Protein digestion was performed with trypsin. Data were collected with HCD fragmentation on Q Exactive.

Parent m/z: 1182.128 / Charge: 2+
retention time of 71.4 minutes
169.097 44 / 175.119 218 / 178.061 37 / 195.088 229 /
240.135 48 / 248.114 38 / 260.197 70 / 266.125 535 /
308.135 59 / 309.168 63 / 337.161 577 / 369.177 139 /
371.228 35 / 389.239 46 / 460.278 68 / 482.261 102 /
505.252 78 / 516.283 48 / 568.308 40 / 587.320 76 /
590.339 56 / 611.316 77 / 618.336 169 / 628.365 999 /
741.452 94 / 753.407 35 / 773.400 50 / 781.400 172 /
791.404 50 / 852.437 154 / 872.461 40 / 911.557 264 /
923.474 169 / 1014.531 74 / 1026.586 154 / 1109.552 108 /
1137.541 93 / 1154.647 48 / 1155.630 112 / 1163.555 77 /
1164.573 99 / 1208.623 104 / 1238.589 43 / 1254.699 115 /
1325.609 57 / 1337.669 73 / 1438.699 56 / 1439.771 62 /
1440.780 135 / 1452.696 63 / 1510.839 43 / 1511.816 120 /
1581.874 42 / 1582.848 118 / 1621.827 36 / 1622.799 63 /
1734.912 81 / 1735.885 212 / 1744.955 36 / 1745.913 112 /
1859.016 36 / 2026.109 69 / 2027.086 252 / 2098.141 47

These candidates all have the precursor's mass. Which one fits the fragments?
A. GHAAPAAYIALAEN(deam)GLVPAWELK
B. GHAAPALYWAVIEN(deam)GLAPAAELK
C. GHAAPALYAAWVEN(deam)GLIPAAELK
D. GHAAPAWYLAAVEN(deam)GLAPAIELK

Candidate C. Count the b and y ions that match: 13 for A, 16 for B, 30 for C and 19 for D.

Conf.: very high
Peak labels: 628.37: y6+ | 337.16: b4+ | 266.13: b3+ | 911.56: y9+ | 2027.09: y19+ | 195.09: b2+ | 1735.89: b17+ | 781.40: b8+ | 618.34: b7+ | 923.47: b10+ | 1026.59: y10+ | 852.44: b9+ | 369.18: PAAE internal | 1440.78: y13+ | 1511.82: y14+ | 1582.85: y15+ | 1254.70: y12+ | 1745.91: y16+ | 1155.63: y11+ | 1109.55: b11+ | 1208.62: b12+ | 482.26: PAAEL internal | 741.45: y7+ | 505.25: b6+ | 587.32: PALYAA internal | 1337.67: b13+ | 260.20: y2+ | 460.28: y4+ | 1622.80: b16+ | 1452.70: b14+ | 309.17: a4+ | 590.34: a7+ | 240.14: AAP internal | 516.28: PALYA internal | 2098.14: y20+ | 389.24: y3+ | 169.10: AP internal | 248.11: b3-H2O+ | 1859.02: y17+ | 371.23: y3-H2O+ | 753.41: a8+